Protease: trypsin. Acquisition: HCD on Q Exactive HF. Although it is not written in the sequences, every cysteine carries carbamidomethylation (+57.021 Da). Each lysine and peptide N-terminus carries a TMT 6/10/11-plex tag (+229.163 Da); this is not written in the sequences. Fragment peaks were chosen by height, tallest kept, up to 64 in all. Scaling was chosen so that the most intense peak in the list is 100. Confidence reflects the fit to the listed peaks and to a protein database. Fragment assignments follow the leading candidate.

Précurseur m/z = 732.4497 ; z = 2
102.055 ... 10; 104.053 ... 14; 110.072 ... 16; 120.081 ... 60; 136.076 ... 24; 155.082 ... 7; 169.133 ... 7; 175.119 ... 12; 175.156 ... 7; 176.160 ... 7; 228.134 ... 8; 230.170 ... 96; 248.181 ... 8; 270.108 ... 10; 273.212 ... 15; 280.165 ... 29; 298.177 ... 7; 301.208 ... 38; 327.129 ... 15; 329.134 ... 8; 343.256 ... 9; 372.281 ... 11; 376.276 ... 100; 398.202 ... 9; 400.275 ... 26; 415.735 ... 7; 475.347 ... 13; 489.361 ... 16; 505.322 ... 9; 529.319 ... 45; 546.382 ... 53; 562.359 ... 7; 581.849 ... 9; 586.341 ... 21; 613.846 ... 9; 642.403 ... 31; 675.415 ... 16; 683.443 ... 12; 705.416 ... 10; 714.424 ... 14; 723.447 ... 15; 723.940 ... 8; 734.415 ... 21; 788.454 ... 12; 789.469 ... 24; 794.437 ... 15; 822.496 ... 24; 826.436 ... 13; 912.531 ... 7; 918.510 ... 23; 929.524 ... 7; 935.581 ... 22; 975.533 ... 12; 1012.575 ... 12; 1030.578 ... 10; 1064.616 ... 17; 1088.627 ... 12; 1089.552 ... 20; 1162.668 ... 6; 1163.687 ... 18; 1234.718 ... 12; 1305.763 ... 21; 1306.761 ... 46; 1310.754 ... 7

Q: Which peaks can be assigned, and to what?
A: y1 = 376.276, y2 = 489.361, y3 = 546.382, y4 = 675.415, y5 = 822.496, y6 = 935.581, y7 = 1064.616, y8 = 1163.687, b1 = 301.208, b2 = 400.275, b3 = 529.319, b4 = 642.403, b5 = 789.469, b6 = 918.510, b7 = 975.533, b8 = 1088.627, a1 = 273.212, a2 = 372.281, prec-H2O++ = 723.447, prec-NH3++ = 723.940, immonium E = 102.055, immonium F = 120.081, tag ion = 230.170

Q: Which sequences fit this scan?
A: AVELFEGLK
ID confidence: almost certain, 99%